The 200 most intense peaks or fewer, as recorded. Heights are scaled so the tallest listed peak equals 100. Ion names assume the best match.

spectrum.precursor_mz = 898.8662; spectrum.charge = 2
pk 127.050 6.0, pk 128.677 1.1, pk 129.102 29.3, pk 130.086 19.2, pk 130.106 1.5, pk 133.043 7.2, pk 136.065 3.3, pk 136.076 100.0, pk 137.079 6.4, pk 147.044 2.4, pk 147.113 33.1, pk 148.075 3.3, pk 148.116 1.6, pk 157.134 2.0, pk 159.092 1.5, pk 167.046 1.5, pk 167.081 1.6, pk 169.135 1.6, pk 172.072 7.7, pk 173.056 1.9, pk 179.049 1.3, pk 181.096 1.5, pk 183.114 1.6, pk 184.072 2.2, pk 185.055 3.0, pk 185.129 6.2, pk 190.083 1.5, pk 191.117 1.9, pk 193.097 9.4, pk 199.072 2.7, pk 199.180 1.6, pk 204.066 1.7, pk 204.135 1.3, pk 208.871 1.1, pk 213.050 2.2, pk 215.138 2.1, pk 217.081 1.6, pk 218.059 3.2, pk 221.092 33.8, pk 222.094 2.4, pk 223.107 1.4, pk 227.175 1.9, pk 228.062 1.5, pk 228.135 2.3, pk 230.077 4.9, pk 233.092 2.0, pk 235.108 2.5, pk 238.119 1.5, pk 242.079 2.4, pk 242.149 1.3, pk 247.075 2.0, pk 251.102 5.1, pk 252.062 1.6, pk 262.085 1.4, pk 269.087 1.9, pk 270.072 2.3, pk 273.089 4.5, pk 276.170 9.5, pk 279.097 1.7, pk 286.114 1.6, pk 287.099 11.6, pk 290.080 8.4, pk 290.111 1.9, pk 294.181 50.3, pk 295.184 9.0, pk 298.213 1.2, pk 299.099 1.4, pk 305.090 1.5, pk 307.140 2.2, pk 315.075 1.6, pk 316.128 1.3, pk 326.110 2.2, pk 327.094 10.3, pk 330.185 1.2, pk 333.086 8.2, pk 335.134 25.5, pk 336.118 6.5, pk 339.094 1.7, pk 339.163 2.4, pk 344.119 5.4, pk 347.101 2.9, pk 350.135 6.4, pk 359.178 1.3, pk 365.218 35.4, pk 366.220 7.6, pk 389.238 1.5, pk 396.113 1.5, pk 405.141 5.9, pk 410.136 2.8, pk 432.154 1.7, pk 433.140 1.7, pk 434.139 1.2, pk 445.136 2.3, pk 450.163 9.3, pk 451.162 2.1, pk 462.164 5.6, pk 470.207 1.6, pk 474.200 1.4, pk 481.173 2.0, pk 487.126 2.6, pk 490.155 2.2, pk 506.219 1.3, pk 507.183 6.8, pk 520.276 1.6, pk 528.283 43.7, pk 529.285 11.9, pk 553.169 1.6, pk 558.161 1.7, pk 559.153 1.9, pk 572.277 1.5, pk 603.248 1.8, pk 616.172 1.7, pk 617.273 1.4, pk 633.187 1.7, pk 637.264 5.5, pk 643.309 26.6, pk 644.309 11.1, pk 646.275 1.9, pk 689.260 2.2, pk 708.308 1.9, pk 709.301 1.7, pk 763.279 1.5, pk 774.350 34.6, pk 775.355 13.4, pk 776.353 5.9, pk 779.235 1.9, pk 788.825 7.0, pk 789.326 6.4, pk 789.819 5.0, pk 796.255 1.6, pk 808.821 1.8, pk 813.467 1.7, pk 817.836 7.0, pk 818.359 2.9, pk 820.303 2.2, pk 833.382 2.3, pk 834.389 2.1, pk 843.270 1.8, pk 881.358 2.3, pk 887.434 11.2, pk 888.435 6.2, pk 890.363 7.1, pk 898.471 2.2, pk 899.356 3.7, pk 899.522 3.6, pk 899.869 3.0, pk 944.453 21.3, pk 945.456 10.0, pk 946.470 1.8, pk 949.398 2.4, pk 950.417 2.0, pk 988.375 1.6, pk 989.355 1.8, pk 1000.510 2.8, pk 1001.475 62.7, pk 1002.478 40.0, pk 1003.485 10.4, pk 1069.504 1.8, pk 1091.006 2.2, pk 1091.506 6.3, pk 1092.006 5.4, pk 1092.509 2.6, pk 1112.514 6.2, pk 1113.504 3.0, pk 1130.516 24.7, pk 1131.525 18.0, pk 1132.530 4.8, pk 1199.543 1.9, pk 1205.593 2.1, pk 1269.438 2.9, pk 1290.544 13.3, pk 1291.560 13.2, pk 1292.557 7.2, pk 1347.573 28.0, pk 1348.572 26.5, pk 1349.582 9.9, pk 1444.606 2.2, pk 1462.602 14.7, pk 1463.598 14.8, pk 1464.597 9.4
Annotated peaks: 129.102 [y1-H2O], 130.086 [y1-NH3], 130.106 [y1-H2O isotope], 133.043 [imm(C(cam))], 136.076 [imm(Y)], 137.079 [imm(Y) isotope], 147.113 [y1], 148.116 [y1 isotope], 172.072 [internal-GN], 173.056 [internal-N[Deamidated]G], 193.097 [a2], 218.059 [internal-GC[Carbamidomethyl]], 221.092 [b2], 222.094 [b2 isotope], 228.135 [internal-GGL], 230.077 [internal-NN[Deamidated]], 235.108 [internal-YA], 247.075 [internal-MD], 251.102 [internal-DY-CO], 262.085 [internal-C[Carbamidomethyl]E-CO], 276.170 [y2-H2O], 279.097 [internal-DY], 287.099 [internal-GNN[Deamidated]], 290.080 [internal-C[Carbamidomethyl]E], 294.181 [y2], 295.184 [y2 isotope], 307.140 [a3], 333.086 [internal-N[Deamidated]GC[Carbamidomethyl]], 335.134 [b3], 344.119 [internal-GNN[Deamidated]G], 347.101 [internal-GC[Carbamidomethyl]E], 350.135 [internal-DYA], 359.178 [internal-GGLM], 365.218 [y3], 366.220 [y3 isotope], 410.136 [internal-MDY], 432.154 [b4-H2O], 433.140 [b4-NH3], 450.163 [b4], 451.162 [b4 isotope], 481.173 [internal-MDYA], 490.155 [b5-NH3], 507.183 [b5], 528.283 [y4], 529.285 [y4 isotope], 637.264 [y11-NH3++], 643.309 [y5], 644.309 [y5 isotope], 774.350 [y6], 775.355 [y6 isotope], 776.353 [y6 2nd isotope], 779.235 [b7-NH3], 788.825 [y14++], 789.326 [y14++ isotope], 796.255 [b7], 808.821 [y15-NH3++], 887.434 [y7], 888.435 [y7 isotope], 944.453 [y8], 945.456 [y8 isotope], 1001.475 [y9], 1002.478 [y9 isotope], 1003.485 [y9 2nd isotope], 1112.514 [y10-H2O], 1130.516 [y10], 1131.525 [y10 isotope], 1132.530 [y10 2nd isotope], 1290.544 [y11], 1347.573 [y12], 1348.572 [y12 isotope], 1349.582 [y12 2nd isotope], 1462.602 [y13], 1463.598 [y13 isotope], 1464.597 [y13 2nd isotope]
Match: YGNN[Deamidated]GC[Carbamidomethyl]EGGLMDYAFK
Match probability: 0.95
Modifications: deamidation on N4 and carbamidomethylation on C6
Formula: C77H109N19O27S2
Matched intensity: 78%
Cleavages seen: 14 of 15
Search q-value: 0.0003
Species: Nematostella vectensis
Stretches of unproven order: Y1-G2

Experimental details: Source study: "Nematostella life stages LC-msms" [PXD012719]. The sample under study is from Nematostella vectensis. Proteolysis was carried out with trypsin. How were the spectra acquired? On Q Exactive, using HCD.